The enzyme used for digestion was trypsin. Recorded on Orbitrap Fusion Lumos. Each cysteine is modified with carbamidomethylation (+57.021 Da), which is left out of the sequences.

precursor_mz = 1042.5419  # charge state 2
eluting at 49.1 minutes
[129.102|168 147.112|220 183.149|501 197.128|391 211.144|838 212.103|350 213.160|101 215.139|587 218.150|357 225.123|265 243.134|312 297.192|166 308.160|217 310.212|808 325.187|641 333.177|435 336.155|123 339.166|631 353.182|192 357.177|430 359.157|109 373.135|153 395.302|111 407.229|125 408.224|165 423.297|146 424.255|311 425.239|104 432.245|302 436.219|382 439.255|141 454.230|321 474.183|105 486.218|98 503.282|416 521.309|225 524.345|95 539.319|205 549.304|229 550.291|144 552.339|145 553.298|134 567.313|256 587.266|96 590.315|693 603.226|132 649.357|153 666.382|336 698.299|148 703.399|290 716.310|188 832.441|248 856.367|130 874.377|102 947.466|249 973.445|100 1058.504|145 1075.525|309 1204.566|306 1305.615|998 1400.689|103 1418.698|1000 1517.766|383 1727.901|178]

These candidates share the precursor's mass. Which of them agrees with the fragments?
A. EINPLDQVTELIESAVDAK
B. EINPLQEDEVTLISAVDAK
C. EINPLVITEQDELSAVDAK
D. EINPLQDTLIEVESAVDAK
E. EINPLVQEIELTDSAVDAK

EINPLVITEQDELSAVDAK, option C. The counts of b and y ions that match are 13 for A, 13 for B, 20 for C, 13 for D and 14 for E.

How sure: 0.99
Peak identities:
147.112  y1
218.150  y2
333.177  y3
432.245  y4
503.282  y5
590.315  y6
703.399  y7
832.441  y8
947.466  y9
1075.525  y10
1204.566  y11
1305.615  y12
1418.698  y13
1517.766  y14
1727.901  y16
243.134  b2
357.177  b3
454.230  b4
567.313  b5
666.382  b6
129.102  y1-H2O
1058.504  y10-NH3
1400.689  y13-H2O
225.123  b2-H2O
339.166  b3-H2O
436.219  b4-H2O
549.304  b5-H2O
550.291  b5-NH3
649.357  b6-NH3
215.139  a2
539.319  a5
183.149  internal-PL-CO
211.144  internal-PL
212.103  internal-NP
213.160  internal-LV
310.212  internal-PLV
325.187  internal-INP
359.157  internal-TEQ
373.135  internal-EQD
423.297  internal-PLVI
424.255  internal-NPLV
474.183  internal-TEQD
486.218  internal-QDEL
524.345  internal-PLVIT